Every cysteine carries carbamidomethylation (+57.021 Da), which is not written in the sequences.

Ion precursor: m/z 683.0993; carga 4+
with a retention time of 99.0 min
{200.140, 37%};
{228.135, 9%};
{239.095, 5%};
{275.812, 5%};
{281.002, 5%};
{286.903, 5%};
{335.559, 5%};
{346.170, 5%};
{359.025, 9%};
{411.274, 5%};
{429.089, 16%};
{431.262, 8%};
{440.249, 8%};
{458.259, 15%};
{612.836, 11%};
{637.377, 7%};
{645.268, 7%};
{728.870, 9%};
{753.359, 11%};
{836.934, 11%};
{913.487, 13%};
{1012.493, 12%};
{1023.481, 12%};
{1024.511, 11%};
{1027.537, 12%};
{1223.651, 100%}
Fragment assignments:
* 431.262 = y(4)
* 913.487 = y(8)
* 1027.537 = y(9) +N
* 1223.651 = y(11) +PV
* 228.135 = b(2) +NI
* 200.140 = a(2)
* 458.259 = int IDTK
First choice: NIDTKLPN[Deamidated]GANYGFPVNTMHIVANK, 0.45; NIDTKLPNGAN[Deamidated]YGFPVNTMHIVANK, 0.10

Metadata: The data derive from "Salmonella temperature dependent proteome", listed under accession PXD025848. Taxon: Salmonella enterica subsp. enterica serovar Typhimurium str. 14028S. Recorded for this sample: strain: 14028s (NCTC 12023); genotype: wild type; material: whole cell lysate; treatment: growth temperature 20 °C; medium: LB medium. The peptides result from digestion with trypsin. Instrument = Q Exactive.